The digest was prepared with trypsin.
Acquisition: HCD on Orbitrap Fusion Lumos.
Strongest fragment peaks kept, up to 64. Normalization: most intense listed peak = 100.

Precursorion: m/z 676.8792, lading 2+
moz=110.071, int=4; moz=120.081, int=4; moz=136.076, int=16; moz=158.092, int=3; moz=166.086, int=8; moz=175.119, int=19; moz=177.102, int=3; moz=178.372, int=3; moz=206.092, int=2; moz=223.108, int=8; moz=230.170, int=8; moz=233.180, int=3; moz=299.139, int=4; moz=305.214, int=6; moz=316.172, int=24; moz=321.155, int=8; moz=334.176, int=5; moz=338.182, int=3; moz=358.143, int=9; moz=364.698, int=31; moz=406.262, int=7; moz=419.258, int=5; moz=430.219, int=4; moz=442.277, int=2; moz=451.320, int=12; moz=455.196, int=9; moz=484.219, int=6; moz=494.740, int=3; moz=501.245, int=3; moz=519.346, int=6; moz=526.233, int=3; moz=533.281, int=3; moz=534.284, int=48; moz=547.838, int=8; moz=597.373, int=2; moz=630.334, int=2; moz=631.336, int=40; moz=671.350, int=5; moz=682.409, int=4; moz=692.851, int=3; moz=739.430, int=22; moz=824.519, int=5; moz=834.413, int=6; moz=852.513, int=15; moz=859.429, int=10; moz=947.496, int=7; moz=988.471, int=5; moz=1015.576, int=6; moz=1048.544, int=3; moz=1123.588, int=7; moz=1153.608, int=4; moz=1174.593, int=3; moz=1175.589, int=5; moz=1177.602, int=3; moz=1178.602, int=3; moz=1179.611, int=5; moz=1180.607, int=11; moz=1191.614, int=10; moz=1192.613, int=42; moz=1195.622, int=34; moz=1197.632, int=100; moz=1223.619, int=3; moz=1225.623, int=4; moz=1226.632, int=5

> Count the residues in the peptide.
Residues: 8.

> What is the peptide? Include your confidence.
(tmtpro)-TLYGIYYR [0.99]

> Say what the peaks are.
y1 +R 175.119 | y2 +Y 338.182 | y3 +Y 501.245 | y5 +GI 671.350 | y6 +Y 834.413 | y7 +L 947.496 | b1 +(tmtpro)-T 406.262 | b2 +L 519.346 | b3 +Y 682.409 | b4 +G 739.430 | b5 +I 852.513 | b6 +Y 1015.576 | y1-NH3 158.092 | y2-NH3 321.155 | y3-NH3 484.219 | a5 824.519 | int LYG 334.176 | imm. Y 136.076 | whole tag 305.214